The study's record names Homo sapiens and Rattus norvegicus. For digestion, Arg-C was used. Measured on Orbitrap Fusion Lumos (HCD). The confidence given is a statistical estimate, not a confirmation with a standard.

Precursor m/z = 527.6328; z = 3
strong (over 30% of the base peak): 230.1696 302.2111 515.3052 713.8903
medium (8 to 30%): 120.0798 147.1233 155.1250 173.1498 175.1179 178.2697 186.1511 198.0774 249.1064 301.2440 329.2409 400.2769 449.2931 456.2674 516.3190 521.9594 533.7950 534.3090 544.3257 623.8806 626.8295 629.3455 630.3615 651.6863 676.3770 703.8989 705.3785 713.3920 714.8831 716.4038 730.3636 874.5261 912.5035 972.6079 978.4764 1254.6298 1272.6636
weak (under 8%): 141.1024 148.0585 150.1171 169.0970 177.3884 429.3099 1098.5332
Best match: (+229.16)-VADNSFDAK(+229.16)R
Confidence in the match: 98%
Mods: a TMT 6/10/11-plex tag on the N-terminus and a TMT 6/10/11-plex tag on K9
Molecular formula: C63[13C]8H115N17[15N]2O21
Monoisotopic mass: 1579.8724 Da
Share of listed intensity explained: 47%
Backbone bonds with an ion: 6 of 9
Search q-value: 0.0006
Residues whose order the peaks leave open: S5-D7, A8-K9
Peaks accounted for: immonium F at 120.0798; y1 at 175.1179; tag ion at 230.1696; a1 at 301.2440; y3²⁺ at 302.2111; b1 at 329.2409; b2 at 400.2769; b3 at 515.3052; prec-NH3³⁺ at 521.9594; y7²⁺ at 533.7950; y9²⁺ at 626.8295; b4 at 629.3455; b9²⁺ at 703.8989; b7 at 978.4764